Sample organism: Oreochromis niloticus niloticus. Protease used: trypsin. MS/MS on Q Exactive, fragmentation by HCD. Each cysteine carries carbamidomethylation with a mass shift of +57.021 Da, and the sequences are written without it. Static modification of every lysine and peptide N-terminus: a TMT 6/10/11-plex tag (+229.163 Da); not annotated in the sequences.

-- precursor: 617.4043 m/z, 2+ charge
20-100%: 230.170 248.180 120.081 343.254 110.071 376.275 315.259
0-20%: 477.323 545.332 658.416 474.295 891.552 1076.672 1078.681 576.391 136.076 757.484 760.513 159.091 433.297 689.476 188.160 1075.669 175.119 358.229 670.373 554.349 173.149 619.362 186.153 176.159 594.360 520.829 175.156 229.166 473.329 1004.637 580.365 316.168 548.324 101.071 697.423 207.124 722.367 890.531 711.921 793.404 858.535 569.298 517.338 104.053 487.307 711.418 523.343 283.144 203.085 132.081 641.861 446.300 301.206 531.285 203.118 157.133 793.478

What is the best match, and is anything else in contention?
IMALVTK
Confidence in the match: 90%
Lower-ranked matches: LMALVTK - 5%
Mass alone cannot separate the I and L versions.

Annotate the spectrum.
{"104.053": "imm M", "230.170": "whole tag", "315.259": "a1+", "316.168": "int. MAL", "343.254": "b1+", "376.275": "y1+", "446.300": "a2+", "474.295": "b2+", "477.323": "y2+", "517.338": "a3+", "545.332": "b3+", "576.391": "y3+", "658.416": "b4+", "689.476": "y4+", "757.484": "b5+", "760.513": "y5+", "858.535": "b6+", "891.552": "y6+"}

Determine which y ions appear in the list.
y1, y2, y3, y4, y5 and y6.